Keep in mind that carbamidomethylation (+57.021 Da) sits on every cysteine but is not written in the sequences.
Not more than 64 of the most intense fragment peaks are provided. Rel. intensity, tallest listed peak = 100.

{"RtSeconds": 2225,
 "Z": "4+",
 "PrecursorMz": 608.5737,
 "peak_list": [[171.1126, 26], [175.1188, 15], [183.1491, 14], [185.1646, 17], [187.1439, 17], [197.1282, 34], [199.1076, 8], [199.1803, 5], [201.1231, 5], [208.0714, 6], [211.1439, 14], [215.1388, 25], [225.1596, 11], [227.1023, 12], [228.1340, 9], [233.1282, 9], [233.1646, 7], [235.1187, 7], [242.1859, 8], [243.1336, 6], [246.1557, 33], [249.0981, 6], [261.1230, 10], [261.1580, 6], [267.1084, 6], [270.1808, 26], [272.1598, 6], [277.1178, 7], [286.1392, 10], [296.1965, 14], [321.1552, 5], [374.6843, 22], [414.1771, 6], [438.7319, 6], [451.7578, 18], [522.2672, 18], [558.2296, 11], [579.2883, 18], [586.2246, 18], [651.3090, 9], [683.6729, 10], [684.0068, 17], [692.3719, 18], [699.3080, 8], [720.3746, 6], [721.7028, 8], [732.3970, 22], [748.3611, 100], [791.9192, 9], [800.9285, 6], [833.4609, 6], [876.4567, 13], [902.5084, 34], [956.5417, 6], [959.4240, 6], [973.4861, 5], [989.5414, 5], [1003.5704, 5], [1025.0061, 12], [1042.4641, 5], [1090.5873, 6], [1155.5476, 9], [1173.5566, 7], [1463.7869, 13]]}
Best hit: LGVIGDFEHPYLTLKPEFEAR
How sure: confident
PTMs: none | Theoretical neutral mass: 2430.2583 Da | Error: +3.0 ppm | Explained intensity: 63% | Cleavages seen: 13 of 20 | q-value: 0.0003 | From protein: Isoleucine--tRNA ligase (ileS, A0A9E1GLK1) | Precursor neutral mass: 2430.266 Da | Order not shown by the fragments: L1-G2, G5-E8, P10-L12, F18-E19
Fragment annotation:
171.1126 → b2
175.1188 → y1
187.1439 → internal LT-CO
197.1282 → internal LT-H2O
199.1076 → internal PE-CO
215.1388 → internal LT
227.1023 → internal PE
233.1282 → internal PY-CO
235.1187 → internal HP
242.1859 → a3
246.1557 → y2
249.0981 → internal EH-H2O
261.1230 → internal PY
267.1084 → internal EH
270.1808 → b3
277.1178 → internal FE
286.1392 → internal IGD
374.6843 → y6²⁺
414.1771 → internal FEH
438.7319 → y7²⁺
522.2672 → y4
651.3090 → y5
683.6729 → y17³⁺
684.0068 → y17³⁺ isotope
732.3970 → y12²⁺
748.3611 → y6
791.9192 → y13-H2O²⁺
800.9285 → y13²⁺
876.4567 → y7
989.5414 → y8
1025.0061 → y17²⁺
1090.5873 → y9
1463.7869 → y12

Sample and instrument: The sample was digested using trypsin. Data were collected with HCD fragmentation on Q Exactive.